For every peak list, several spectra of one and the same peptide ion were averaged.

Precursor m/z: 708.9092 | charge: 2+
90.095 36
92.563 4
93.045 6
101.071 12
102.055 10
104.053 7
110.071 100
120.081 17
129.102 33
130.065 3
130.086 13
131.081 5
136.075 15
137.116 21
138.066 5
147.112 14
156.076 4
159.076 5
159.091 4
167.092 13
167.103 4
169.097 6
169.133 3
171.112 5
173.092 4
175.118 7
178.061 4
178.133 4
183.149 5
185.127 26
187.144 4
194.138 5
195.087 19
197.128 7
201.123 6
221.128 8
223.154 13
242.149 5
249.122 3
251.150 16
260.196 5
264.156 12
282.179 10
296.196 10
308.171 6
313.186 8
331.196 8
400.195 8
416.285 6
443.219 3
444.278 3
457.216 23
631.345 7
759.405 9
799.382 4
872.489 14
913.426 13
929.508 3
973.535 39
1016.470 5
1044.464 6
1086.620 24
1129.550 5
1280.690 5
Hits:
1. K[+8.0142]GHLTLQMTTLR[+10.0083] (prob. 99%)
Molecular formula: C48[13C]12H107N13[15N]6O17S
Calculated mass: 1415.8038 Da
Stretches of unproven order: M8-L11
Peak assignments: y1 185.127, y5 631.345, y6 759.405, y7 872.489, y8 973.535, y9 1086.620, y11 1280.690, b2 194.138, b3 331.196, b4 444.278, b3-H2O 313.186, a4 416.285, int. GHL 308.171, imm. Q 101.071, imm. M 104.053, imm. H 110.071

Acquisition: The sample analysed here came from Escherichia coli. Fragmentation type: HCD.